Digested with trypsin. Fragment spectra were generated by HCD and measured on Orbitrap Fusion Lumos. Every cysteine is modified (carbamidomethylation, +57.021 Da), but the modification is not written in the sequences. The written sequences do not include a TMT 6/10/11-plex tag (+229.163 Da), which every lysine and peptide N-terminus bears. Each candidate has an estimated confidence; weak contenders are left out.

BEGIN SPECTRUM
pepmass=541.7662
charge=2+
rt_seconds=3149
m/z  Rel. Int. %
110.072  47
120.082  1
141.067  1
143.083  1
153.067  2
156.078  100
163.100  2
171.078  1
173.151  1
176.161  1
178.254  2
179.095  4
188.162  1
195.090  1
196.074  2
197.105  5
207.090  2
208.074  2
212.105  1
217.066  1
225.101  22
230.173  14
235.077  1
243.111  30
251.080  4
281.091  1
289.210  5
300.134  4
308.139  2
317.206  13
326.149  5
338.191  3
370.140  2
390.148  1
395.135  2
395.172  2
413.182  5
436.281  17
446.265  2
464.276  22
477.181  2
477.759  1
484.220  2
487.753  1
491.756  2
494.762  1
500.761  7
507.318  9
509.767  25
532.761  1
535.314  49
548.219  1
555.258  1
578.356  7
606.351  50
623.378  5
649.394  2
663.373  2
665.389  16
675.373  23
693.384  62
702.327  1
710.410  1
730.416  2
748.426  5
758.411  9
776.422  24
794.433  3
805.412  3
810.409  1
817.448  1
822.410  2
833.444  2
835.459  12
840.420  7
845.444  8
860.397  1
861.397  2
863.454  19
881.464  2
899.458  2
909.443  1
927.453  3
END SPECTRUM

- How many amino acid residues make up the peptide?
  A total of 8 residues.

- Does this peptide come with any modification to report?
  Yes. What should be reported: oxidation on M6.

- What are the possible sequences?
  SFAASM[Oxidation]SH [high]

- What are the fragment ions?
  - immonium H, 110.072
- immonium F, 120.082
- AA internal, 143.083
- y1, 156.078
- SM[Oxidation]-H2O internal, 217.066
- y2-H2O, 225.101
- intact tag, 230.173
- SM[Oxidation] internal, 235.077
- y2, 243.111
- a1, 289.210
- b1, 317.206
- y3-CH4SO, 326.149
- y3, 390.148
- y4-CH4SO, 413.182
- a2, 436.281
- b2-H2O, 446.265
- b2, 464.276
- y4, 477.181
- y5-CH4SO, 484.220
- a3, 507.318
- precursor-CH4SO(2+), 509.767
- precursor-H2O(2+), 532.761
- b3, 535.314
- y5, 548.219
- y6-CH4SO, 555.258
- a4, 578.356
- b4, 606.351
- a5, 665.389
- b5-H2O, 675.373
- b5, 693.384
- y7-CH4SO, 702.327
- b6-CH4SO, 776.422
- b6-H2O, 822.410
- b6, 840.420
- b7-CH4SO, 863.454
- a7, 899.458
- b7-H2O, 909.443
- b7, 927.453

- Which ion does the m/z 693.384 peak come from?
  m/z 693.384 corresponds to b5, i.e. the first 5 residues (SFAAS), charge 1+.

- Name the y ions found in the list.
  y1, y2, y3, y4 and y5.

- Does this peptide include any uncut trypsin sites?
  None.

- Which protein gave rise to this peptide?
  L-seryl-tRNA(Sec) selenium transferase (selA, B8FUK2), residues 58 to 65.